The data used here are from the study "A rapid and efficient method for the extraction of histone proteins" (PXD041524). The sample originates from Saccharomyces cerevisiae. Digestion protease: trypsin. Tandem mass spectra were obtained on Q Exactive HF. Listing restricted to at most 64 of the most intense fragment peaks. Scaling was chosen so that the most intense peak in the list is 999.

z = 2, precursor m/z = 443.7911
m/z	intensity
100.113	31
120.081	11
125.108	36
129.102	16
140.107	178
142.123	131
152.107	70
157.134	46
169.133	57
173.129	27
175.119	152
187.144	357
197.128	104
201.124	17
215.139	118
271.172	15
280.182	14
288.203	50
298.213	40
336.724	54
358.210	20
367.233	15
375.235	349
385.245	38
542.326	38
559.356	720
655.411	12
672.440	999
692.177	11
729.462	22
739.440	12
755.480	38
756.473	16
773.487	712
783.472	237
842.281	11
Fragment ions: 173.129 [int. SI-CO], 175.119 [y1], 187.144 [a2], 197.128 [b2-H2O], 201.124 [int. SI], 215.139 [b2], 280.182 [y4 2+], 288.203 [y2], 298.213 [int. LK(prop)], 336.724 [y5 2+], 358.210 [y3-NH3], 367.233 [int. LK(prop)S-H2O], 375.235 [y3], 385.245 [int. LK(prop)S], 542.326 [y4-NH3], 559.356 [y4], 655.411 [y5-NH3], 672.440 [y5], 755.480 [y6-H2O], 773.487 [y6]
Best hit: LTLK(prop)SIR
Match probability: 0.90
Could also be: none close
PTMs: propionylation on K4
Molecular formula: C40H75N11O11
Calculated monoisotopic mass: 885.5648 Da
Precursor mass error: +3.3 ppm
Bonds covered: 6 of 6
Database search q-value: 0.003
Order taken from the database: none